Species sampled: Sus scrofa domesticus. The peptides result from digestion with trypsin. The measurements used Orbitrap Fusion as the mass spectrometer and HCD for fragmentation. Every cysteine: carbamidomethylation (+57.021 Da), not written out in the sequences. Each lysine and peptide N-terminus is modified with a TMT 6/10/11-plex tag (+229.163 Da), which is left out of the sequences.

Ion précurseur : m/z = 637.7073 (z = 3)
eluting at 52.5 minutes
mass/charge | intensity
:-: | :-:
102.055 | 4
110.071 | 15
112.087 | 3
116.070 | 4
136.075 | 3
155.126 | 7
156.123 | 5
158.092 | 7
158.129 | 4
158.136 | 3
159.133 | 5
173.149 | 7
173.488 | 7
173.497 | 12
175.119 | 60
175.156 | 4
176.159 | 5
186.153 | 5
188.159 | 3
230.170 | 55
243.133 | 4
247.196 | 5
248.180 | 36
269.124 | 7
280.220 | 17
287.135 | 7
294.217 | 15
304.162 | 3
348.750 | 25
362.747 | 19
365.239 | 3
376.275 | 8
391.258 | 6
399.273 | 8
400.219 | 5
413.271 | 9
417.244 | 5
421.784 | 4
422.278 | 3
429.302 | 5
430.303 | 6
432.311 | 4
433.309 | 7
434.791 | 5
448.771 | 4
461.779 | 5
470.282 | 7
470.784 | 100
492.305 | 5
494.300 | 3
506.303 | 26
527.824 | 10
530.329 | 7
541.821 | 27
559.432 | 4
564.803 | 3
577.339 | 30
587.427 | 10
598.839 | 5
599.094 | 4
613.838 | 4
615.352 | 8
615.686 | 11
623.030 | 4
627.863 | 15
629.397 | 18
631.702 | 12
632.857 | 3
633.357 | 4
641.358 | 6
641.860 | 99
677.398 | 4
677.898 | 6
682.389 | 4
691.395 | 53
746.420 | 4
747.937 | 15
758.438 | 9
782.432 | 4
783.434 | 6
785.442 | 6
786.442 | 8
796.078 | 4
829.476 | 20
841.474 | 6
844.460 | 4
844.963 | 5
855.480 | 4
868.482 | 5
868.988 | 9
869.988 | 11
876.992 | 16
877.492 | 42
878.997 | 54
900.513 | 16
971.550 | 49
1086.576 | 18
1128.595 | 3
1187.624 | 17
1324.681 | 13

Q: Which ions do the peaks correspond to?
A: y1 (175.119), y2 (304.162), y3 (417.244), y4 (530.329), y5 (629.397), y6 (758.438), y7 (829.476), y8 (900.513), y9 (971.550), y10 (1086.576), y11 (1187.624), y12 (1324.681), b1 (587.427), b1(2+) (294.217), b2(2+) (362.747), b3(2+) (413.271), b4(2+) (470.784), b5(2+) (506.303), b6(2+) (541.821), b7(2+) (577.339), b8(2+) (641.860), b9(2+) (691.395), b10(2+) (747.937), y1-NH3 (158.092), y2-NH3 (287.135), y3-NH3 (400.219), b4-H2O(2+) (461.779), b8-H2O(2+) (632.857), b9-H2O(2+) (682.389), a1 (559.432), parent-H2O(3+) (631.702), int LE (243.133), E immonium (102.055), H immonium (110.071), R-NH3 immonium (112.087), whole tag (230.170), b8-H2O(2+) 13C (633.357)

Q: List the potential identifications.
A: KHTDAAAEVLLER
Assignment confidence: very strong, 99%
Other contenders: nothing close

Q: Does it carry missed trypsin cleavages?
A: Cleavage did not occur after K1; the total is 1.

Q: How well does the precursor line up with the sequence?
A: Compared with the calculated m/z (637.7070), the error amounts to +0.5 ppm.

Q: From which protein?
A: 3-hydroxyisobutyryl-CoA hydrolase (HIBCH, A0A287BBF3), residues 30 to 42.

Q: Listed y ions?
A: y1, y2, y3, y4, y5, y6, y7, y8, y9, y10, y11 and y12.